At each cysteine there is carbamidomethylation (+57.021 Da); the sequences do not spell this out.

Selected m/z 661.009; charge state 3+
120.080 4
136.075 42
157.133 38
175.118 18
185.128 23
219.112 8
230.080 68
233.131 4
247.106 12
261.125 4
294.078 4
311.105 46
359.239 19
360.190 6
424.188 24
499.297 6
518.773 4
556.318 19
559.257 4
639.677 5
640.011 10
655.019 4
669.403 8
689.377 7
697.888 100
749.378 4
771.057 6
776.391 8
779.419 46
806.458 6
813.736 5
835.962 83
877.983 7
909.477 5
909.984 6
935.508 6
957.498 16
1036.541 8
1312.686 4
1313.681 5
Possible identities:
1. YM(ox)LYPALRPVTGEDIAR | 90%
Mods: oxidation on M2; Formula: C89H141N23O26S; Monoisotopic mass: 1980.0139 Da; Matched intensity: 73%; Bond coverage: 7 of 16; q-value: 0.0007; Source protein: site-specific DNA-methyltransferase (adenine-specific) (NVIE_002880, A0A060HCM2); Species: Nitrososphaera viennensis; Measured neutral mass: 1980.005 Da; Order not fixed by the main ion series: P5-R8, P9-D14, I15-A16
Peak annotations: Y immonium = 136.08, int AL-CO = 157.13, y1 = 175.12, int AL = 185.13, int M(ox)L-CO = 233.13, b2-CH4SO = 247.11, int M(ox)L = 261.13, b2 = 311.11, y3 = 359.24, b3-CH4SO = 360.19, b3 = 424.19, parent-CH4SO+++ = 639.68, parent-CH4SO+++ isotope = 640.01, y13-NH3++ = 689.38, y13++ = 697.89, y14++ = 779.42, y15++ = 835.96, y16++ = 909.48, y16++ isotope = 909.98, y9 = 957.50

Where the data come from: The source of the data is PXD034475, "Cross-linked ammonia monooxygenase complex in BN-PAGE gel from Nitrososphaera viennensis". Taxonomy: Nitrososphaera viennensis EN76. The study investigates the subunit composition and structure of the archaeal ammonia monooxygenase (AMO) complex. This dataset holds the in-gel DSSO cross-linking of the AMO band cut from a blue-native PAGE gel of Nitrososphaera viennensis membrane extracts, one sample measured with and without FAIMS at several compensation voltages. Conditions of this sample: strain: EN76; material: membrane protein complex (ammonia monooxygenase band); treatment: DSSO cross-linking; medium: freshwater medium with ammonium chloride and pyruvate, continuous culture; extract: DDM membrane extract, BN-PAGE band 7. Digestion protease: trypsin. How were the spectra acquired? On Q Exactive HF, using HCD.